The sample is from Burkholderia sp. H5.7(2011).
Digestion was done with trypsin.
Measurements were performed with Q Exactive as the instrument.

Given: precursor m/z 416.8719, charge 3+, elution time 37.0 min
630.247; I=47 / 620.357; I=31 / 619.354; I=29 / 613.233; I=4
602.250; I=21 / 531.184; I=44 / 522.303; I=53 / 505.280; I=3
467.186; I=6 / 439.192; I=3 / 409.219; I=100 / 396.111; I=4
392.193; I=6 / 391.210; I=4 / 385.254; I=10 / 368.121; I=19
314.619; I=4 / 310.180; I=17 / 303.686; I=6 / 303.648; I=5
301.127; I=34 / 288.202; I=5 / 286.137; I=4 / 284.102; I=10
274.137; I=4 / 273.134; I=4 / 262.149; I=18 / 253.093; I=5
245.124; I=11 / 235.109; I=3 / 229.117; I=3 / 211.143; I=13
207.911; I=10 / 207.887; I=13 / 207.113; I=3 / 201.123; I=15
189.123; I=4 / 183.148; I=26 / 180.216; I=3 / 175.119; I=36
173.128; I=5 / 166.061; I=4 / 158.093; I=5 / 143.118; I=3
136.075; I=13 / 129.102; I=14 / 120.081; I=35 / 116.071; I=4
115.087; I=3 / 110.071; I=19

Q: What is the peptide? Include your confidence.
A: YHDDVPLFSR, very strong

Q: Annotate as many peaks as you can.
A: {"y1+": 175.119, "y2+": 262.149, "y3+": 409.219, "y4+": 522.303, "y5+": 619.354, "y5++": 310.180, "b2+": 301.127, "b4+": 531.184, "b5+": 630.247, "y1-NH3+": 158.093, "y2-NH3+": 245.124, "y3-H2O+": 391.210, "y3-NH3+": 392.193, "y4-NH3+": 505.280, "a2+": 273.134, "internal PL-CO": 183.148, "internal FS-CO": 207.113, "internal PL": 211.143, "internal FS": 235.109, "internal HD": 253.093, "internal HDD": 368.121, "internal HDDV": 467.186, "H immonium": 110.071, "F immonium": 120.081, "Y immonium": 136.075}

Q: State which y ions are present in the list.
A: y1, y2, y3, y4 and y5.

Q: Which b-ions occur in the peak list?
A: b2, b4 and b5.

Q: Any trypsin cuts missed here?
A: No missed cleavages.